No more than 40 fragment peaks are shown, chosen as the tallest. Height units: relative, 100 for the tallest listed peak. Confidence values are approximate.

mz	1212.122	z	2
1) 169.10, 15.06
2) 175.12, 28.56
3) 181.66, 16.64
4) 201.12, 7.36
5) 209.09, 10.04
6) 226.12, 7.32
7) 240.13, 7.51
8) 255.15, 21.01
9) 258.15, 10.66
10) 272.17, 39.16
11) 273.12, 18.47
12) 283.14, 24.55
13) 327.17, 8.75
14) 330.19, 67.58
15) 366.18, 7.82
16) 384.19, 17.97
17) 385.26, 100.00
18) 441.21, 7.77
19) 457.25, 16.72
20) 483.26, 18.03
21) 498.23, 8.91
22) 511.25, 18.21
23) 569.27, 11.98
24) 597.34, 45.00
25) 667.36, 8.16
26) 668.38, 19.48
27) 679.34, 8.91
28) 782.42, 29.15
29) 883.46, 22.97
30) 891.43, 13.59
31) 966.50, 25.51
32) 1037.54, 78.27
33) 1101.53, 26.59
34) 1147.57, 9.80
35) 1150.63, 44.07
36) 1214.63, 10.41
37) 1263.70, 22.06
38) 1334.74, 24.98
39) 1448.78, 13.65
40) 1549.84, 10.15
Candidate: VGVTGNPANTNALIAM(+15.99)TNAPDIPR
How sure: 0.85
Modified residues: oxidation on M16; Elemental formula: C102H171N31O35S; Monoisotopic mass: 2422.2275 Da; Explained intensity: 79%; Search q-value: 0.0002; Source protein: Malate dehydrogenase (mdh, P9WK13); Position in protein: 127-150; Precursor neutral mass: 2422.229 Da; Order not fixed by the main ion series: V1-L13, A15-M16, P20-D21
Marked peaks:
169.10,internal PA
175.12,y1
201.12,internal VT
240.13,internal GVT-18
255.15,y2-17
258.15,internal GVT
272.17,y2
273.12,internal TGN
283.14,internal NPA
384.19,internal PANT
385.26,y3
483.26,y4-17
498.23,internal PANTN
511.25,b6-17
569.27,internal PANTNA
597.34,y5
668.38,y6
679.34,b8-17
782.42,y7
883.46,y8
966.50,y9-64
1037.54,y10-64
1101.53,y10
1150.63,y11-64
1214.63,y11
1263.70,y12-64
1334.74,y13-64
1549.84,y15-64

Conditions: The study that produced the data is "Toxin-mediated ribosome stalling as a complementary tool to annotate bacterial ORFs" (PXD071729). Origin (species): Mycobacterium tuberculosis H37Rv. The proteins underwent trypsin digestion. Instrument of acquisition: Orbitrap Eclipse.